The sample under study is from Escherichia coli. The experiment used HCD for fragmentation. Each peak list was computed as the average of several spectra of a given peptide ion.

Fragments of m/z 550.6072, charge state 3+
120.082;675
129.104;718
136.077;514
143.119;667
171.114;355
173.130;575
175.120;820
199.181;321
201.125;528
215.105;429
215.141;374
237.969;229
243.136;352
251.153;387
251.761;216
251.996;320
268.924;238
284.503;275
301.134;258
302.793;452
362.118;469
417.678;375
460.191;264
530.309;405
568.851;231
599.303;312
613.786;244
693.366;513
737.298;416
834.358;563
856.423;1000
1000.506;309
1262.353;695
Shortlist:
1) E(-18.01)AVDFLHYYAGQVR (fairly confident)
Modified residues: cyclisation to pyroglutamate on E1
Monoisotopic mass: 1648.7998 Da
Explained intensity: 27%
Bonds covered: 4 of 13
Protein match: Bifunctional protein PutA (putA, P09546)
Species: Escherichia coli
Assigned peaks: [(120.082, "imm F"), (136.077, "imm Y"), (175.120, "y1"), (530.309, "y5"), (693.366, "y6"), (856.423, "y7")]